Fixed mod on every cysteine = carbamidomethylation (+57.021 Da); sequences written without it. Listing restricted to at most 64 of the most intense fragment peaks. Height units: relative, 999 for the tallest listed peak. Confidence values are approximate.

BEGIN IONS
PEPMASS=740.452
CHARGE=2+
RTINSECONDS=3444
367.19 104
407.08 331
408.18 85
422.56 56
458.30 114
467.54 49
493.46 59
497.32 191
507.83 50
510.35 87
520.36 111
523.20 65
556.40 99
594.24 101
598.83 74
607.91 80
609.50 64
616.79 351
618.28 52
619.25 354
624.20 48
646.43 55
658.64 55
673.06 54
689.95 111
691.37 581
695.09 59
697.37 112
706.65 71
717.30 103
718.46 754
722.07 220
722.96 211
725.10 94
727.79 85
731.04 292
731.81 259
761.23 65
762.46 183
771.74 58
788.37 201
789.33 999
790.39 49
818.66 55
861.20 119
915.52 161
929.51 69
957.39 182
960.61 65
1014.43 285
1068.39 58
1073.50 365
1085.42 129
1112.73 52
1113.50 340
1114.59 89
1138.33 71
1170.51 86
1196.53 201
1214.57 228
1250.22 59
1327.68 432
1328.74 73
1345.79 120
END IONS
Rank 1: R[Label:13C(6)]EDLVVAPAGVTLK[Label:13C(6)]
ID confidence: confident, 99%
Calculated mass: 1478.8859 Da; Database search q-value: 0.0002; Source protein: Inosine-5'-monophosphate dehydrogenase 2 (Impdh2, P24547); Neutral mass: 1478.889 Da; Order not fixed by the main ion series: R1-D3
Identified fragments: 367.19: y3, 407.08: b3, 408.18: b3 M+1, 507.83: b10++, 523.20: y5, 594.24: y6, 607.91: b12++, 619.25: b5, 691.37: y7, 718.46: b6, 762.46: y8, 789.33: b7, 790.39: b7 M+1, 929.51: a9, 957.39: b9, 960.61: y10, 1014.43: b10, 1073.50: y11, 1113.50: b11, 1114.59: b11 M+1, 1196.53: b12-H2O, 1214.57: b12, 1327.68: b13, 1328.74: b13 M+1

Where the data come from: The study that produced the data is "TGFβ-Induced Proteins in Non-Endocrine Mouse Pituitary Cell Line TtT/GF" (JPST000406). The analysed material came from Mus musculus. The sample: strain: TtT/GF; material: cultured cells; silac mix: vehicle (light) and SB431542 TGFβ receptor I inhibitor (heavy); fraction: fraction 11. For digestion, trypsin was used. Instrument | LTQ Orbitrap. Fragment masses are of low resolution, good to about 0.5 m/z.